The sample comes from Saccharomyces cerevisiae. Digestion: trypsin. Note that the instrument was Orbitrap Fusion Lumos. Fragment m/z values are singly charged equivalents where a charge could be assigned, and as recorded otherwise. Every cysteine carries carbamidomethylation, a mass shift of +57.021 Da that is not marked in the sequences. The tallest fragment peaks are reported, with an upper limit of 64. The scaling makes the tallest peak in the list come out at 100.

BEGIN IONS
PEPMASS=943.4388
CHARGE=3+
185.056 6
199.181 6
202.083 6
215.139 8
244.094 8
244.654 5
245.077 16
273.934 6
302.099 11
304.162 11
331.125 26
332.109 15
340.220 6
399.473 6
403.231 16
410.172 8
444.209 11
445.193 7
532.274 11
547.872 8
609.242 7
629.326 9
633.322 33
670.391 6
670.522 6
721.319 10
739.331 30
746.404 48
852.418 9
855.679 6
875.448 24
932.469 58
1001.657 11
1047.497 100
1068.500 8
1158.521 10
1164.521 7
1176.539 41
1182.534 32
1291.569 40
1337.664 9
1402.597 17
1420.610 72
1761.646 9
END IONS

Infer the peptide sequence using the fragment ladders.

Neutral precursor mass: 2827.295 Da, from m/z 943.4388 at charge 3+.

With water plus a proton (19.018) as the starting point, the y ladder from the C-terminus reads:
y2 304.162: +285.144 = a gap that may be E + R, or V + W (this step gives no order)
y3 403.231: +99.069 = V
y4 532.274: +129.043 = E
y5 633.322: +101.048 = T
y6 746.404: +113.082 = L/I
y7 875.448: +129.044 = E
y8 932.469: +57.021 = G
y9 1047.497: +115.028 = tentatively D
y10 1176.539: +129.042 = E
y11 1291.569: +115.030 = D
y12 1420.610: +129.041 = E
Delta (MH+ - last y): 1407.69 = residues left unassigned

For the b series, read from the N-terminus and start from a proton (1.007):
b2 215.139: +214.132 = a gap that may be L/I + T (this step gives no order)
b4 445.193: +230.054 = tentatively D + D
b6 739.331: +294.138 = tentatively F + F
b7 852.418: +113.087 = L/I
b 1182.534: +330.116 = residues left unassigned

From b 1182.534, y 1420.610 and the neutral mass: 226.17 = tentatively L/I + L/I

Sequence with mass gaps: {214.132}{230.054}{294.138}L{330.116}{226.17}EDE{115.028}GELTEV{285.144}. Mass does not tell L from I, so L stands for either.

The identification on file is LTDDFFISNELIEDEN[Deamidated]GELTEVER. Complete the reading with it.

214.132 = LT (calculated 214.132)
230.054 = DD (calculated 230.054)
294.138 = FF (calculated 294.137)
330.116 = SNE (calculated 330.118)
226.17 = LI (calculated 226.168)
115.028 = N[Deamidated] (calculated 115.027)
285.144 = ER (calculated 285.144)
The whole peptide comes to 2827.292 Da, against 2827.295 measured.

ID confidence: 99%
Assigned peaks: y2 304.162, y3 403.231, y4 532.274, y5 633.322, y6 746.404, y7 875.448, y8 932.469, y9 1047.497, y10 1176.539, y11 1291.569, y12 1420.610, b2 215.139, b4 445.193, b6 739.331, b7 852.418, b10 1182.534, y10-H2O 1158.521, y12-H2O 1402.597, b6-H2O 721.319, b10-H2O 1164.521, internal SN 202.083, internal NE 244.094, internal ED 245.077, internal EN[Deamidated]G 302.099, internal SNE 331.125, internal TDD 332.109, internal DFF 410.172, internal ISNE 444.209